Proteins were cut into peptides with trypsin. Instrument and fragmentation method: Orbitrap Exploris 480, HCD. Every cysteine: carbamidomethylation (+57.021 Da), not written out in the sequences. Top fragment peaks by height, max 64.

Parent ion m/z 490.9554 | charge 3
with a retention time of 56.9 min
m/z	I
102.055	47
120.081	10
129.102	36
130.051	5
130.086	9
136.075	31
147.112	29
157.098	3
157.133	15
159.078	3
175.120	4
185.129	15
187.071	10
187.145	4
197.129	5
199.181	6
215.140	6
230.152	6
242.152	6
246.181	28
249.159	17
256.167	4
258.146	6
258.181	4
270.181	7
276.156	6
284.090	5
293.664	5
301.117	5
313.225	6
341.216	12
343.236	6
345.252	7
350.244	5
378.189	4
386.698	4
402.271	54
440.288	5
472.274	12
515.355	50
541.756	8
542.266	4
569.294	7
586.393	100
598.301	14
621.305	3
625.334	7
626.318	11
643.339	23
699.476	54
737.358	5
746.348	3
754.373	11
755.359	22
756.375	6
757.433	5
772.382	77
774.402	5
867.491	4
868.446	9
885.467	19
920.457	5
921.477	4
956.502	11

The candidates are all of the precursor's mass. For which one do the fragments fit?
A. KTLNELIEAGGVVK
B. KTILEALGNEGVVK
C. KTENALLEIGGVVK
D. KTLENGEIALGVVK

D, sequence KTLENGEIALGVVK.

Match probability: 99%
Interpreted peaks: 102.06: E immonium, 129.10: y1-H2O, 130.09: y1-NH3, 147.11: y1, 157.10: int(GV), 157.13: int(IA-CO), 159.08: int(GE-CO), 185.13: int(IA), 187.07: int(GE), 187.15: int(TL-CO), 197.13: int(TL-H2O), 215.14: int(TL), 230.15: b2, 242.15: int(ALG), 246.18: y2, 256.17: int(GVV), 258.18: y5++, 270.18: int(LGV), 293.66: b5++, 301.12: int(ENG), 341.22: int(ALGV), 343.24: b3, 345.25: y3, 350.24: y7++, 386.70: b7++, 402.27: y4, 472.27: b4, 515.36: y5, 569.29: b5-NH3, 586.39: y6, 625.33: b6-H2O, 626.32: b6-NH3, 643.34: b6, 699.48: y7, 754.37: b7-H2O, 755.36: b7-NH3, 772.38: b7, 868.45: b8-NH3, 885.47: b8, 956.50: b9